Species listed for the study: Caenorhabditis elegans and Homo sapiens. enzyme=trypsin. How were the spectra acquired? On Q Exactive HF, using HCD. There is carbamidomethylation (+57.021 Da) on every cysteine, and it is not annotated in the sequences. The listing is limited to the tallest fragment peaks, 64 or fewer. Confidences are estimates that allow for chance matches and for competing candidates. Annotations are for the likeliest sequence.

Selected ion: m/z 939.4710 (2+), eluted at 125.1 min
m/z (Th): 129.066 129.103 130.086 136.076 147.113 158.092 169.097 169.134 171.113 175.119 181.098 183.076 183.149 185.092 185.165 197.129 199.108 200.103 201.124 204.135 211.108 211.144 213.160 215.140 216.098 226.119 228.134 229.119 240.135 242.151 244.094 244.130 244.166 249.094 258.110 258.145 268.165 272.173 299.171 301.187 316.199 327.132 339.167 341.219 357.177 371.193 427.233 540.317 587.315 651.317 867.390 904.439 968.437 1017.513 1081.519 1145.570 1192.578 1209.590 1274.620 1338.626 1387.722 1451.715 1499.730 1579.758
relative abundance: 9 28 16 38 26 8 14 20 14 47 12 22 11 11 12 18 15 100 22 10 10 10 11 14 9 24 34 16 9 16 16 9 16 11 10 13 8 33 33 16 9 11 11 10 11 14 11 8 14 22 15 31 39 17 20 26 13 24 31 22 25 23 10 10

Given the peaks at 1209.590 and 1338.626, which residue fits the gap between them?
They sit 129.036 apart, and that matches glutamate (E) (residue mass 129.043).

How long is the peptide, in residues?
16 residues.

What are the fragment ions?
175.119 y1 +R
651.317 y5
867.390 y7 +TD
968.437 y8 +T
1081.519 y9 +I
1209.590 y10 +Q
1338.626 y11 +E
1451.715 y12 +L
1579.758 y13 +Q
200.103 b2 +AQ
299.171 b3 +V
427.233 b4 +Q
540.317 b5 +L
158.092 y1-NH3
587.315 y5-CH4SO
904.439 y8-CH4SO
1274.620 y11-CH4SO
183.076 b2-NH3
341.219 internal VQL
371.193 internal QLE

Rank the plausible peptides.
* AQVQLEQITTDLSM(+15.99)ER - secure

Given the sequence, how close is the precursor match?
Computed m/z 939.4673, giving +3.9 ppm error.

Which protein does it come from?
Myosin-11 (nmy-1, Q20641, Caenorhabditis elegans), residues 1756 to 1771.

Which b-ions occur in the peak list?
b2, b3, b4 and b5.